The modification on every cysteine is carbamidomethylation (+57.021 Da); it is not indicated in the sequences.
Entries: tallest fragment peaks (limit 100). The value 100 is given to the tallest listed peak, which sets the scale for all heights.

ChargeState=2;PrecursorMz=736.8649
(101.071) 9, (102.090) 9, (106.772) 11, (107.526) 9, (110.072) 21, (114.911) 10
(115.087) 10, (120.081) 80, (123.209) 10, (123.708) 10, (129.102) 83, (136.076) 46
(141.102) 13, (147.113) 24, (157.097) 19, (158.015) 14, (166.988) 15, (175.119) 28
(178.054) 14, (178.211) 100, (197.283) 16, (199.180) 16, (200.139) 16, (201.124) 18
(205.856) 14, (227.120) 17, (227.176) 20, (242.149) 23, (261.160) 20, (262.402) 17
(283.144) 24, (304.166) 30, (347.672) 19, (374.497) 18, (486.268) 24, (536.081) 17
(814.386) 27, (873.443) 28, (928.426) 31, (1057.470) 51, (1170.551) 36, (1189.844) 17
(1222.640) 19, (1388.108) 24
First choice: (+42.01)-LFLENYFQSNR - confident, 99%
Modified residues: acetylation on the N-terminus; Elemental formula: C68H97N17O20; Theoretical neutral mass: 1471.7096 Da; Intensity explained: 28%; Cleavages seen: 5 of 10; Neutral mass: 1471.715 Da
Fragment matches: imm(F) = 120.081, y8+ = 1057.470, imm(Y) = 136.076, y9+ = 1170.551, y7+ = 928.426, y1+ = 175.119, y6+ = 814.386, imm(Q) = 101.071

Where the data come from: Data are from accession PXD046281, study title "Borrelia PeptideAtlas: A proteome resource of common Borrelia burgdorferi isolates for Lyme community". The sample comes from Borreliella burgdorferi. Experimental condition: run type: fraction series; strain: B31-5A4; extract: total proteome, high pH reversed-phase fractionation; fraction: fraction 9.